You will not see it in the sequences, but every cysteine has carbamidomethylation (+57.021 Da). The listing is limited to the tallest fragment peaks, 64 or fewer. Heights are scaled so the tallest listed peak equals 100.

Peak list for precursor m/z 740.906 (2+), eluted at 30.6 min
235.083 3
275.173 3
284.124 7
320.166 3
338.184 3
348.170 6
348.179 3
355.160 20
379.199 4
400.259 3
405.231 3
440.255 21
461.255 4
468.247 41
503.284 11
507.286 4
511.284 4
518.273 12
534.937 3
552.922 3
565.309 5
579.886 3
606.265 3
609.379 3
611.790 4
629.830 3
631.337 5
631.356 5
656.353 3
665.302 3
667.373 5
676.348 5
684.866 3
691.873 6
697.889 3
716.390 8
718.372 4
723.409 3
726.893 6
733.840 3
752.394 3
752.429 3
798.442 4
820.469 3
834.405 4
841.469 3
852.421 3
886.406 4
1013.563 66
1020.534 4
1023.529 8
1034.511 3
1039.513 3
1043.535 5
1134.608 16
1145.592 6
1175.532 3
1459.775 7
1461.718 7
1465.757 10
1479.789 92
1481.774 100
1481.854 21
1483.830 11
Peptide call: PGEALPSVVQGVAEK
Reliability: 0.99
Modifications: none
Calculated monoisotopic mass: 1479.7933 Da
Species: Mus musculus
Ions assigned:
284.124 b3
355.160 b4
468.247 b5
503.284 y5
507.286 y10^2+
511.284 PSVVQ internal
565.309 b6
631.337 y6
1013.563 y10
1134.608 b12

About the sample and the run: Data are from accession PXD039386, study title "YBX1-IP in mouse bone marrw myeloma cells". Biological source: Mus musculus. Proteins interacting with YBX1 were immunoprecipitated from total lysate of mouse bone marrow myeloma cells using a YBX1 antibody and identified by mass spectrometry. Conditions of this sample: material: bone marrow myeloma cells; treatment: immunoprecipitation with anti-YBX1 antibody; extract: YBX1 immunoprecipitate, in-gel trypsin digest. Digestion: trypsin. Instrument used: Q Exactive HF. Fragmentation used: CID.